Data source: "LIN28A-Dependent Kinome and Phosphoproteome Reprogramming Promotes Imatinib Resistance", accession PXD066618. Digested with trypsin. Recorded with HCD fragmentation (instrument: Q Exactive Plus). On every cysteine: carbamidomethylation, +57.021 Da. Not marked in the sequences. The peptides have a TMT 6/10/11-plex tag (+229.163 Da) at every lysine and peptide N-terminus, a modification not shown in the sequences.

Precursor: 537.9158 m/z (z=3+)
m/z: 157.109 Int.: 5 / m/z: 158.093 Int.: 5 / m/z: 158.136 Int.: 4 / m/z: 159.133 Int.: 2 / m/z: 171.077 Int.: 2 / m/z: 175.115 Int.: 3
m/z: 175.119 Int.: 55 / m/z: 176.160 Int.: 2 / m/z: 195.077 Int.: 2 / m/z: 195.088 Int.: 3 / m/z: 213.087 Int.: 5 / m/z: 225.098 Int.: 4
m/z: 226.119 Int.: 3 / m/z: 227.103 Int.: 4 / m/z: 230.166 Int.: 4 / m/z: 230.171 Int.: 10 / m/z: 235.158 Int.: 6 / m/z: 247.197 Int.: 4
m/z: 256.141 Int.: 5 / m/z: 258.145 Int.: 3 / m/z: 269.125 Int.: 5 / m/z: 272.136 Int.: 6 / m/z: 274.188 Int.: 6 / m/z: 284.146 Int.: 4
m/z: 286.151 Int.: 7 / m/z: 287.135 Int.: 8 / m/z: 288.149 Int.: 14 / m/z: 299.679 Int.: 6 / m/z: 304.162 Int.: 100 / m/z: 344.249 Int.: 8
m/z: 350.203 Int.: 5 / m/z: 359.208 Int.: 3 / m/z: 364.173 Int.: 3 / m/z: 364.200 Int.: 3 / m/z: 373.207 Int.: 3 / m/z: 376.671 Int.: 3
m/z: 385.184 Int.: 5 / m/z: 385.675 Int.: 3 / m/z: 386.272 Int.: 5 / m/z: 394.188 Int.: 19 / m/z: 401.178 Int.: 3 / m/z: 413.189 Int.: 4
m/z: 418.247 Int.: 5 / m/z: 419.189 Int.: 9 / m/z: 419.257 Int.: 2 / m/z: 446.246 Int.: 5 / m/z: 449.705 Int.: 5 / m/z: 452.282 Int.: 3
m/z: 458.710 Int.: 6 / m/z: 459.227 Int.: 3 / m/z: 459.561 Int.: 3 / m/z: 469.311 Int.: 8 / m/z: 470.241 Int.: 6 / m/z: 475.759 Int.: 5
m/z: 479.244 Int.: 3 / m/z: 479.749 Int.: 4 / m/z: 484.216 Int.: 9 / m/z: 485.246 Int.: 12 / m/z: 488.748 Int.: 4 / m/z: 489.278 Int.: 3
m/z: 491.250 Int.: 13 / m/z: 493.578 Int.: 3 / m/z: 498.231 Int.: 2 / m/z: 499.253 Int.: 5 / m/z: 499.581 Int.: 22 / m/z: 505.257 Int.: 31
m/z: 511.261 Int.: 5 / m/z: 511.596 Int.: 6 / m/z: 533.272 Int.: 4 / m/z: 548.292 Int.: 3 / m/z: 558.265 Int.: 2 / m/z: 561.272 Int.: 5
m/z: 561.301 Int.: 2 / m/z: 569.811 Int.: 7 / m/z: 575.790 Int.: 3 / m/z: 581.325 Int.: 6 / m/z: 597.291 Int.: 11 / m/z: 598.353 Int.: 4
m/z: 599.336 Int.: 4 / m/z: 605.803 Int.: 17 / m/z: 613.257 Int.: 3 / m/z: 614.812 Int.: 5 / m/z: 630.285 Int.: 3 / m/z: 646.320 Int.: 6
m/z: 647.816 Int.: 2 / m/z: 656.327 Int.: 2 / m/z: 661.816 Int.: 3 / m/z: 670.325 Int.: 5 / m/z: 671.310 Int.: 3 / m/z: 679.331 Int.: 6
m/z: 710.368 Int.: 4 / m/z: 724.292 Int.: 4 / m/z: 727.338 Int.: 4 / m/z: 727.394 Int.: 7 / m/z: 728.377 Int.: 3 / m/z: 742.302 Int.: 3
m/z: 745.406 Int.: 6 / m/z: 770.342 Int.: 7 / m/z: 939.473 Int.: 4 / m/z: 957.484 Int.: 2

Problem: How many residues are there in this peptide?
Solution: The peptide has 10 residues.

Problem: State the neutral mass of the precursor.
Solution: With 1.00728 as the proton mass, (m/z − 1.00728) × 3 = 1610.726 Da.

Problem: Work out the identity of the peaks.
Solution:
* 175.12 = y1 +R
* 304.16 = y2 +E
* 419.19 = y3 +D
* 288.15 = y4^2 +R
* 394.19 = y6^2 +PD
* 458.71 = y7^2 +E
* 386.27 = b1 +R
* 284.15 = b2^2 +T[+79.9663]
* 413.19 = b4^2 +EE
* 157.11 = y1-H2O
* 158.09 = y1-NH3
* 286.15 = y2-H2O
* 287.14 = y2-NH3
* 401.18 = y3-H2O
* 558.27 = y4-NH3
* 770.34 = y6-NH3
* 385.18 = y6-H2O^2
* 385.68 = y6-NH3^2
* 449.71 = y7-H2O^2
* 469.31 = b2-H3PO4
* 235.16 = b2-H3PO4^2
* 598.35 = b3-H3PO4
* 299.68 = b3-H3PO4^2
* 727.39 = b4-H3PO4
* 364.20 = b4-H3PO4^2
* 939.47 = b6-H3PO4
* 470.24 = b6-H3PO4^2
* 548.29 = b7-H3PO4^2
* 605.80 = b8-H3PO4^2
* 670.33 = b9-H3PO4^2
* 505.26 = p-H3PO4^3
* 213.09 = internal PD
* 227.10 = internal EP
* 272.14 = internal DR
* 484.22 = internal PDRD
* 498.23 = internal EPDR
* 613.26 = internal PDRDE
* 230.17 = tag ion

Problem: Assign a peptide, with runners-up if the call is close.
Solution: RT[+79.9663]EEPDRDER [0.99]

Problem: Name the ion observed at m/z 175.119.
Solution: Assignment for m/z 175.119: y1, i.e. the last residue (R), charge 1+.

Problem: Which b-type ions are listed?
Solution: b1, b2 and b4.